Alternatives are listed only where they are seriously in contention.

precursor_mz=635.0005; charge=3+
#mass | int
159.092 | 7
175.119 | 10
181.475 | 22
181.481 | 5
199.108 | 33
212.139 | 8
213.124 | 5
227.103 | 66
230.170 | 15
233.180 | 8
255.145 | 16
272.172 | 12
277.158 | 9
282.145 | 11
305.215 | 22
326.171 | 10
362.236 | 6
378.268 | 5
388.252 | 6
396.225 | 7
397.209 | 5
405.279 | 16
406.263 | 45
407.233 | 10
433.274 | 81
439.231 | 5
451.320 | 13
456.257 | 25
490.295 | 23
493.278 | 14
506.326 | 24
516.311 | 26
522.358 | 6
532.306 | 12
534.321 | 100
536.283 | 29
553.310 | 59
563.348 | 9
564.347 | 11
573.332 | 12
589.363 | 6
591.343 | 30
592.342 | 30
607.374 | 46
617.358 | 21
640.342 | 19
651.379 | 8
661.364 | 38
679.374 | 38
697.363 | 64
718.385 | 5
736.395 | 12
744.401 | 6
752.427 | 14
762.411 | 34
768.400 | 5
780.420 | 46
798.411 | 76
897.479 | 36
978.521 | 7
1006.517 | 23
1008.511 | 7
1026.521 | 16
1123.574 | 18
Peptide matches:
1. [TMTpro]-TWSTPEVTGSPPSPR: 99%
Modifications: a TMTpro tag on the N-terminus
Chemical formula: C78[13C]7H132N20[15N]2O27
Precursor error: -0.6 ppm
Explained intensity: 60%
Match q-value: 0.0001
Source protein: Rab9 effector protein with kelch motifs (Rabepk, Q8VCH5)
Stretches of unproven order: P12-S13
Matched peaks: 798.411 y(8), 227.103 internal PE, 697.363 y(7), 553.310 y(5), 780.420 b(4), 406.263 b(1), 661.364 b(3)-H2O, 679.374 b(3), 897.479 y(9), 762.411 b(4)-H2O, 199.108 internal TP, 592.342 b(2), 536.283 y(5)-NH3, 456.257 y(4), 1006.517 b(6), 305.215 cleaved tag, 640.342 y(6), 1123.574 y(11), 255.145 y(2)-NH3, 1026.521 y(10), 752.427 a(4), 272.172 y(2), 282.145 internal SPP, 564.347 a(2), 326.171 internal PEV, 175.119 y(1), 277.158 y(5)^2+, 651.379 a(3), 1008.511 y(10)-H2O, 159.092 immonium W, 978.521 a(6), 378.268 a(1), 439.231 y(4)-NH3

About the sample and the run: Species listed for the study: Homo sapiens and Mus musculus. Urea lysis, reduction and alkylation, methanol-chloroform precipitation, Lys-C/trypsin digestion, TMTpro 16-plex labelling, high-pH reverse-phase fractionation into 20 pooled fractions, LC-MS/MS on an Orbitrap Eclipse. Recorded for this sample: run type: fraction series; material: hippocampus; tmt channels: wild type and Crbn knockout mice (4 each); fraction: 7. The proteins had been digested by trypsin. Instrument: Orbitrap Eclipse; fragmentation: HCD.